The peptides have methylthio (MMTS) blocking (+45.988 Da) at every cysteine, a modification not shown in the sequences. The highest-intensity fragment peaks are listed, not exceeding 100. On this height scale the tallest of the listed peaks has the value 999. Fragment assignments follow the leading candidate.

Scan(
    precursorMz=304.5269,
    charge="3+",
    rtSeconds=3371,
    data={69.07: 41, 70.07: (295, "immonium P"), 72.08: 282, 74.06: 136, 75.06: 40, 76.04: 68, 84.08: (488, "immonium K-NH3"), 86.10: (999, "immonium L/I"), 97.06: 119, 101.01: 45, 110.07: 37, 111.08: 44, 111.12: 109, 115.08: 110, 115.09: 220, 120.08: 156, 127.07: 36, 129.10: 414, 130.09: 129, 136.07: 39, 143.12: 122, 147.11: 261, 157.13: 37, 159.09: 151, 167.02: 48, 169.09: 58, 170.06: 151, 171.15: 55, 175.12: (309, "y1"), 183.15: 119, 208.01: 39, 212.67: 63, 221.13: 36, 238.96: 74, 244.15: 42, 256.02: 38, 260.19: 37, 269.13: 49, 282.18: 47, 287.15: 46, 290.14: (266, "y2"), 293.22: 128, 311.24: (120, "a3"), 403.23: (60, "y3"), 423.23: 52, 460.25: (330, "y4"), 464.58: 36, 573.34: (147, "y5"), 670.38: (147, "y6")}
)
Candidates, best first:
#1 LKPLGLDR, probability 99%
Monoisotopic mass: 910.5600 Da | Explained intensity: 46% | From protein: Imitation switch two complex protein 1 (ITC1, P53125) | Observed mass: 910.559 Da | Residues whose order the peaks leave open: L1-K2

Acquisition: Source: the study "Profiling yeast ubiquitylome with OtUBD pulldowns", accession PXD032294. The sample material stems from Saccharomyces cerevisiae. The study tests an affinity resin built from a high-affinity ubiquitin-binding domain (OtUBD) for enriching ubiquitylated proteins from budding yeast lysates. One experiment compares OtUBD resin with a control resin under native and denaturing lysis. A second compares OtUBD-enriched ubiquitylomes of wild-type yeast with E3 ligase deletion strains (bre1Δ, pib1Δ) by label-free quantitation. For digestion, trypsin was used. Instrument: Q Exactive.